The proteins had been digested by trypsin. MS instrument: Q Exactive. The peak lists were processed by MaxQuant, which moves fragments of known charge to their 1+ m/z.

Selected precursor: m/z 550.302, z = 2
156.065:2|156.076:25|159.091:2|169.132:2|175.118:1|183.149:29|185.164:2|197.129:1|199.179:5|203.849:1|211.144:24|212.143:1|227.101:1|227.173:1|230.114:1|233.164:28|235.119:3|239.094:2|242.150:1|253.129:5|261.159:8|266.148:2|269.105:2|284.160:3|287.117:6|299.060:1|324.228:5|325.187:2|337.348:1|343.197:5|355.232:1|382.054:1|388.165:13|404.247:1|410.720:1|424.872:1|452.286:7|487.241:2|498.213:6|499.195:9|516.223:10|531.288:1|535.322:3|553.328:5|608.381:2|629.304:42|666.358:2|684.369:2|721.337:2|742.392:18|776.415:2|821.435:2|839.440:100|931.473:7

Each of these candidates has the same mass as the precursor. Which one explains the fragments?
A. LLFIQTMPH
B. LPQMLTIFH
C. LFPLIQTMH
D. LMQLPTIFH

LFPLIQTMH, option C. A count of matched b and y ions gives 3 for A, 3 for B, 8 for C and 2 for D.

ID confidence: 99%
Matched peaks: 156.076 (y1) | 287.117 (y2) | 388.165 (y3) | 516.223 (y4) | 629.304 (y5) | 742.392 (y6) | 839.440 (y7) | 261.159 (b2) | 269.105 (y2-H2O) | 498.213 (y4-H2O) | 499.195 (y4-NH3) | 821.435 (y7-H2O) | 233.164 (a2) | 183.149 (internal-PL-CO) | 199.179 (internal-LI-CO) | 211.144 (internal-PL) | 227.173 (internal-LI) | 230.114 (internal-QT) | 242.150 (internal-IQ) | 324.228 (internal-PLI) | 325.187 (internal-IQT-H2O) | 343.197 (internal-IQT) | 355.232 (internal-LIQ) | 452.286 (internal-PLIQ) | 684.369 (internal-PLIQTM)